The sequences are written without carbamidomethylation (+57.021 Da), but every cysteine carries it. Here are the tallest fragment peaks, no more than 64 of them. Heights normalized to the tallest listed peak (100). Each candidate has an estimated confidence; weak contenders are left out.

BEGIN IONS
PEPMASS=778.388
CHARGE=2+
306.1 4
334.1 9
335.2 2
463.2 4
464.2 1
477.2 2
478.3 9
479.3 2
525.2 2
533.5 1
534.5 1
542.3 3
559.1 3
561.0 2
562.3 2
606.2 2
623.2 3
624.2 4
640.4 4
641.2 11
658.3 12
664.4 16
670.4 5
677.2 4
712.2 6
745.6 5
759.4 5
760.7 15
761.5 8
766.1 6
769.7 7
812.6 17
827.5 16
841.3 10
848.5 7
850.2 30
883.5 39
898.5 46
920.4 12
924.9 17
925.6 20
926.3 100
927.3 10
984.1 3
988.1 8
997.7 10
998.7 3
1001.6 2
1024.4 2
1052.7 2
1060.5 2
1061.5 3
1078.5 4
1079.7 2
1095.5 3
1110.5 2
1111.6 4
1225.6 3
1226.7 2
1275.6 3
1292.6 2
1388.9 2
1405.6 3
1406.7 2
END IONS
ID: DTNNNVAYWDVLK[Label:2H(4)]
Chance of being right: 99%
Not ruled out: none
Modified residues: a SILAC label on K13; Formula: C69H98[2H]4N18O23; Calculated monoisotopic mass: 1554.7616 Da; Matched intensity: 32%; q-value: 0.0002; From protein: WD repeat-containing protein 48 (WDR48, Q8TAF3); Location: 379-391; Organism: Homo sapiens; Order taken from the database: D1-T2, D10-V11
Assigned peaks:
478.3 → y_4
479.3 → y_4 M+1
542.3 → b_5-NH3
559.1 → b_5
640.4 → b_6-H2O
641.2 → b_6-NH3
658.3 → b_6
664.4 → y_5
670.4 → y_11++
712.2 → b_7-NH3
827.5 → y_6
898.5 → y_7
997.7 → y_8
998.7 → y_8 M+1
1060.5 → b_9-H2O
1061.5 → b_9-NH3
1078.5 → b_9
1079.7 → b_9 M+1
1111.6 → y_9
1225.6 → y_10
1226.7 → y_10 M+1
1275.6 → b_11-NH3
1292.6 → b_11
1405.6 → b_12
1406.7 → b_12 M+1

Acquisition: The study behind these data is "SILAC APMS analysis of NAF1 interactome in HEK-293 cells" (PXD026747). The analysed material came from Homo sapiens. Sample details: strain: Flp-In T-REx 293; material: cells; time: 3 h induction. Digested with trypsin. The peptides were measured on LTQ Orbitrap Elite. Fragment masses are of low resolution, good to about 0.5 m/z.